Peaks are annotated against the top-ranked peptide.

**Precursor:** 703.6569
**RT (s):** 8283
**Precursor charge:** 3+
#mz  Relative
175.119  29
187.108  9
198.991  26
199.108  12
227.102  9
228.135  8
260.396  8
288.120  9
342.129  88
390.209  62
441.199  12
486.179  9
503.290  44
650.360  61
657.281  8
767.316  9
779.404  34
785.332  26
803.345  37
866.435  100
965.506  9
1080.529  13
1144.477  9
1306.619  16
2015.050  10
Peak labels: 175.119 y1 +R; 390.209 y3 +SQ; 503.290 y4 +I; 650.360 y5 +F; 779.404 y6 +E; 866.435 y7 +S; 965.506 y8 +V; 1080.529 y9 +D; 1306.619 y11 +PE; 803.345 b8; 785.332 b8-H2O; 187.108 int. VS; 199.108 int. PE-CO; 227.102 int. PE; 288.120 int. TGE; 342.129 int. PED; 441.199 int. DVPE
Rank 1: EATGETDVPEDVSEFISQR [99%]
Mods: none | Elemental formula: C88H137N23O37 | Matched intensity: 87% | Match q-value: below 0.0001 | Protein match: Chitin synthase 2 (CHS2, P14180) | Location: 584-602 | Protein's organism: Saccharomyces cerevisiae | Neutral mass: 2107.949 Da

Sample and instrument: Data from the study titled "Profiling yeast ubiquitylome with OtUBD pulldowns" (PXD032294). The sample material stems from Saccharomyces cerevisiae. The sample: material: whole cell lysate, affinity pulldown eluate; medium: YPD; time: mid-exponential phase. The proteins had been digested by trypsin. Tandem mass spectra were obtained on Q Exactive.